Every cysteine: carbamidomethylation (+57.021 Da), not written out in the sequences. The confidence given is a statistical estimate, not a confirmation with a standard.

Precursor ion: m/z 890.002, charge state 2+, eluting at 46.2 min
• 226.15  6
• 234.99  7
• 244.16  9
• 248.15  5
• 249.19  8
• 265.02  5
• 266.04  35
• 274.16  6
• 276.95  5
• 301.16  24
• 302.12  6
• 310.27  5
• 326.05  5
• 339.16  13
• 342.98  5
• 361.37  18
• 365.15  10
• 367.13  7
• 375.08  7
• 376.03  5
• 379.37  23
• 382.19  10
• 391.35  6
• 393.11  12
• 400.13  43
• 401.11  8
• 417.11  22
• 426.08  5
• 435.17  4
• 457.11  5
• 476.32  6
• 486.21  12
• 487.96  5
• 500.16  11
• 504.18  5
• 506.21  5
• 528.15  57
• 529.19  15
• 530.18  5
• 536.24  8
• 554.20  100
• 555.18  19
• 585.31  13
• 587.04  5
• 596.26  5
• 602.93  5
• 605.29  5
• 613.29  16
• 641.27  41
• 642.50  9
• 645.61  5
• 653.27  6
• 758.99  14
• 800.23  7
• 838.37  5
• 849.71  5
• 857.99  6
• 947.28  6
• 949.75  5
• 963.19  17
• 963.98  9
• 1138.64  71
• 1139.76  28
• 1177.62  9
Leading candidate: YVHQIPLQFVPGVGPK, 98%
Molecular formula: C86H131N21O20 | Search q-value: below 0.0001 | Order not fixed by the main ion series: Y1-V2, H3-Q4, P6-F9, G12-V13, P15-K16
Peak labels:
244.16	y2
301.16	y3
457.11	y5
554.20	y6
653.27	y7
1138.64	y11
758.99	y14++
528.15	b4
641.27	b5
226.15	y2-H2O
536.24	y6-H2O
234.99	a2
500.16	a4
613.29	a5
382.19	y4-H2O or b3-H2O
400.13	b3 or y4
529.19	b4 iso1
555.18	y6 iso1
1139.76	y11 iso1

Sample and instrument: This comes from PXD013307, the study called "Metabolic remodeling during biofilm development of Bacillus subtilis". The sample comes from Bacillus subtilis subsp. subtilis NCIB 3610 = ATCC 6051 = DSM 10. The sample: strain: NCIB 3610; material: pellicle biofilm cells; time: 32 h. The enzyme used for digestion was trypsin. Peptide fragmentation: HCD. Low-resolution MS/MS; allow 0.5 m/z on fragment masses.